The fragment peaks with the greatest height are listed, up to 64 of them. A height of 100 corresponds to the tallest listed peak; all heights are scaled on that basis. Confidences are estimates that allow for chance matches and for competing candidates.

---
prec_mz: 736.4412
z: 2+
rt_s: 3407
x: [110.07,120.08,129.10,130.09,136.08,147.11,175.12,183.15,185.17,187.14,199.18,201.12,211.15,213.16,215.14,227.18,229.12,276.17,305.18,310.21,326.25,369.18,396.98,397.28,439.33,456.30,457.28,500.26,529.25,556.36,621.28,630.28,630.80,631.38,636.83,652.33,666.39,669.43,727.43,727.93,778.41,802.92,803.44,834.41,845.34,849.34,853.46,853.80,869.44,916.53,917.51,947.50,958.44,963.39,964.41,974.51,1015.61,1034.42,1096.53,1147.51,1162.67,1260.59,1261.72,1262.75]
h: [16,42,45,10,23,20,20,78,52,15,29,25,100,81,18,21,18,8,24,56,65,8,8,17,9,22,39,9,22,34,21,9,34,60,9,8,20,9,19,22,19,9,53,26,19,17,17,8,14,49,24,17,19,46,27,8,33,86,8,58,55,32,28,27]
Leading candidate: PIVFVLHTFLSAK (prob. 0.99)
Modifications: none
Share of listed intensity explained: 49%
Backbone bonds with an ion: 8 of 12
Source protein: Beta-2-syntrophin (SNTB2, Q13425)
Measured neutral mass: 1470.868 Da
Ions assigned: b2 211.15, internal-IV 213.16, a2 183.15, y11++ 631.38, b3 310.21, y10 1162.67, y7 803.44, internal-IV-CO 185.17, y8 916.53, y1-H2O 129.10, imm(F) 120.08, b4 457.28, b5 556.36, y2-NH3 201.12, y3 305.18, prec-NH3++ 727.93, y6 666.39, y1 147.11, prec-H2O++ 727.43, imm(H) 110.07, y1-NH3 130.09, b6 669.43

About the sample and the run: Sample organism: Homo sapiens. Digest: trypsin. Precursors were fragmented using HCD.